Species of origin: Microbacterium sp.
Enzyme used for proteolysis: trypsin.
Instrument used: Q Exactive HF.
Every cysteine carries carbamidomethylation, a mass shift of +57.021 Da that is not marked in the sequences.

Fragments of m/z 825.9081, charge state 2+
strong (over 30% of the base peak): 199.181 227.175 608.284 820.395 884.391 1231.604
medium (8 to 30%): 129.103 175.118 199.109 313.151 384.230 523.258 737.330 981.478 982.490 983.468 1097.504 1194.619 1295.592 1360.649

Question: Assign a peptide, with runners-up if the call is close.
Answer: LIEPTNVFEGTQM(ox)R (confidence 0.99)

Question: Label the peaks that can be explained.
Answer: y1 (175.118); internal PT (199.109); a2 (199.181); b2 (227.175); internal PTN (313.151); y5 (608.284); y6 (737.330); y7-CH4SO (820.395); y7 (884.391); y8 (983.468); y9 (1097.504); y11-CH4SO (1231.604); y11 (1295.592); y12-CH4SO (1360.649)

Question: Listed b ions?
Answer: b2.

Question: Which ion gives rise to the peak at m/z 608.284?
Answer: The ion y5 accounts for m/z 608.284: the last 5 residues (GTQMR), charge 1+.

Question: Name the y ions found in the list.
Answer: y1, y5, y6, y7, y8, y9 and y11.